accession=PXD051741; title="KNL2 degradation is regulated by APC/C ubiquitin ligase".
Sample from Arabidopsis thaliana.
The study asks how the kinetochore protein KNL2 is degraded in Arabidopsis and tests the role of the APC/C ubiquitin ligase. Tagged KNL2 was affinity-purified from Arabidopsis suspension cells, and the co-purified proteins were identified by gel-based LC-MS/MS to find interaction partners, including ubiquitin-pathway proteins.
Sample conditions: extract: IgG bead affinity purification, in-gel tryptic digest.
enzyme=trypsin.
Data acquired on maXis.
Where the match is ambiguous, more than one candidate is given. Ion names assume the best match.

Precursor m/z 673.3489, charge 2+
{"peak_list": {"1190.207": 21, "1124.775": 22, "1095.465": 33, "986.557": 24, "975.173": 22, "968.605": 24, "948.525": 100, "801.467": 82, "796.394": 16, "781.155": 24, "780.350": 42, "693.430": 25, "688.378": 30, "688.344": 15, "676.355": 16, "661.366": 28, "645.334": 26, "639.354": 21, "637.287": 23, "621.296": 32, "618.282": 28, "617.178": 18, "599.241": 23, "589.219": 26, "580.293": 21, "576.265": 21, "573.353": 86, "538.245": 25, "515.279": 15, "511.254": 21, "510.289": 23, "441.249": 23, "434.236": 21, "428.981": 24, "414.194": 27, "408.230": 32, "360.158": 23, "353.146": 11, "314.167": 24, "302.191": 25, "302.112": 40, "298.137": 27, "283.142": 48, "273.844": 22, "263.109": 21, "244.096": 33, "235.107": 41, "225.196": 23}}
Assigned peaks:
- 573.353: y4
- 688.378: y5
- 801.467: y6
- 948.525: y7
- 235.107: b2
Best hit: AYYFLDWVLR
Assignment confidence: confident
Molecular formula: C68H92N14O15
Mass error: -2.5 ppm
Explained intensity: 24%
Bond coverage: 5 of 9
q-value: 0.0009
Stretches of unproven order: A1-Y2, W7-R10